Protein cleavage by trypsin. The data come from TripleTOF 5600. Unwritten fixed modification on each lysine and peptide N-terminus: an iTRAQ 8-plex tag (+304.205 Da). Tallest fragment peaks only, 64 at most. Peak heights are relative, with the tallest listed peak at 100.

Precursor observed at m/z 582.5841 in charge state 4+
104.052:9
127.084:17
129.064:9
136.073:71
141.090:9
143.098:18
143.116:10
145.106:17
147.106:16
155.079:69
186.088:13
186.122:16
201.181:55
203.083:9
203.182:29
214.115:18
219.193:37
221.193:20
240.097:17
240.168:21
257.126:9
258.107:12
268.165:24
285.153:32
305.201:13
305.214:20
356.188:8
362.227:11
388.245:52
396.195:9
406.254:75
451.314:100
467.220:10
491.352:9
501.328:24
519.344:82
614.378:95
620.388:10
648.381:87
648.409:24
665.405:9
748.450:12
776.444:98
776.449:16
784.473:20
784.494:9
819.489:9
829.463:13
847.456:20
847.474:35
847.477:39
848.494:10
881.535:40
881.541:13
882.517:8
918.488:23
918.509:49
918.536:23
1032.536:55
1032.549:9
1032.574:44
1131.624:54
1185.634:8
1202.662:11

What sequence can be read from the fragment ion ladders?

The precursor sits at m/z 582.5841 with charge 4+, so the neutral mass is 2326.307 Da.

y series, read from the C-terminus, starting from water plus a proton (19.018):
y1 451.314: +432.296 = K(+304.21)
y2 614.378: +163.064 = Y
y4 784.494: +170.116 = maybe A + V, or G + L/I; order not shown
y5 881.541: +97.047 = P
Delta mass, final y ion to intact peptide (MH+): 1445.77 = an unread stretch

Take a proton (1.007) as the start and read the b series from the N-terminus:
b1 406.254: +405.247 = T with the terminal +304.21
b2 519.344: +113.090 = L/I
b3 648.381: +129.037 = E
b4 776.444: +128.063 = Q
b5 847.477: +71.033 = A
b6 918.509: +71.032 = A
b8 1131.624: +213.115 = maybe G + R, or N + V; order not shown
b9 1202.662: +71.038 = A

Given the precursor mass, the b ion at 1202.662 and the y ion at 881.541 break bonds that are 244.12 apart: maybe F + P, or L/I + M; order not shown

Partial sequence: TLEQAA{213.115}A{244.12}P{170.116}YK. Each L may be isoleucine.

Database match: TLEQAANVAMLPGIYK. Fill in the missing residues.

Gap 213.115 -> NV (213.111)
Gap 244.12 -> ML (244.125)
Gap 170.116 -> GI (170.106)
Peptide mass: 2326.318 Da (calculated).

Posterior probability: 0.99
What each peak is: imm(M) at 104.052 | PG-CO internal at 127.084 | imm(Y) at 136.073 | PG internal at 155.079 | AN internal at 186.088 | AM internal at 203.083 | EQ-H2O internal at 240.097 | EQ internal at 258.107 | LPG internal at 268.165 | ANV internal at 285.153 | AANV internal at 356.188 | b1 at 406.254 | y1 at 451.314 | a2 at 491.352 | b2-H2O at 501.328 | b2 at 519.344 | y2 at 614.378 | a3 at 620.388 | b3 at 648.381 | a4 at 748.450 | b4 at 776.444 | y12 2+ at 776.449 | y4 at 784.494 | a5 at 819.489 | b5-H2O at 829.463 | b5 at 847.477 | y5 at 881.541 | b6 at 918.509 | b7 at 1032.574 | b8 at 1131.624 | b9-NH3 at 1185.634 | b9 at 1202.662